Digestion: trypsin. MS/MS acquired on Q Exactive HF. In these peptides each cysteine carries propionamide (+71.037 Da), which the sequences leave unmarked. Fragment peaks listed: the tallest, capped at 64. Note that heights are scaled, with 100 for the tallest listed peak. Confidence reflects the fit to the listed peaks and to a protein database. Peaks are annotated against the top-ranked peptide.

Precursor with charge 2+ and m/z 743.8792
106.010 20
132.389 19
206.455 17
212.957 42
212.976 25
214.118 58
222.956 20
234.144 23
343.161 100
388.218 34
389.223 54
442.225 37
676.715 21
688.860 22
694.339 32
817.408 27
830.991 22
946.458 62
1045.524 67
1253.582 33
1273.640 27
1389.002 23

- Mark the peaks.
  {"y2+ +SK": 234.144, "y7+": 817.408, "y8+ +E": 946.458, "y9+ +V": 1045.524, "y11+ +EV": 1273.640, "y12++ +N": 694.339, "b2+ +VN": 214.118, "b3+ +E": 343.161, "b4+ +V": 442.225}

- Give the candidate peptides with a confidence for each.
    VNEVVETNRPDSK [0.99]

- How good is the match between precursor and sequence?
  Calc. m/z 743.8784, error +1.0 ppm.